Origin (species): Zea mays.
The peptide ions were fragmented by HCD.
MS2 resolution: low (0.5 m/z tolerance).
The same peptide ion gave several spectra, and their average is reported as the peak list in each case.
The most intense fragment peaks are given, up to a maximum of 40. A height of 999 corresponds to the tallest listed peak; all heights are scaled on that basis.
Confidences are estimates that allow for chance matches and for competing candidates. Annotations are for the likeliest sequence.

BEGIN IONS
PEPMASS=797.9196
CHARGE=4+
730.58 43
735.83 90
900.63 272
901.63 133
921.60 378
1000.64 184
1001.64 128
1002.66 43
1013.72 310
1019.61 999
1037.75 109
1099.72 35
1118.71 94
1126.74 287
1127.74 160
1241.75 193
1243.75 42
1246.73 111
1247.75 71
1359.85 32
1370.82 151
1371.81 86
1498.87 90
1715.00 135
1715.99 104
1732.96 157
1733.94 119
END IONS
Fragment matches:
- y7, 921.60
- y10, 1246.73
- y11, 1359.85
- b7, 900.63
- b8, 1013.72
- b9, 1126.74
- b10, 1241.75
- b11, 1370.82
- b12, 1498.87
- b14, 1732.96
- y8-H2O, 1000.64
- y9-H2O, 1099.72
- b14-H2O, 1715.00
- b7 M+1, 901.63
- y8-H2O M+1, 1001.64
- b9 M+1, 1127.74
- y10 M+1, 1247.75
- b11 M+1, 1371.81
- b14-H2O M+1, 1715.99
- b14 M+1, 1733.94
Best candidate: LNVLHWHIIDEQSFPLEVPTYPNLWK
Confidence: good
Next best: n/a
Modified residues: none
Theoretical neutral mass: 3187.6495 Da
Backbone bonds with an ion: 10 of 25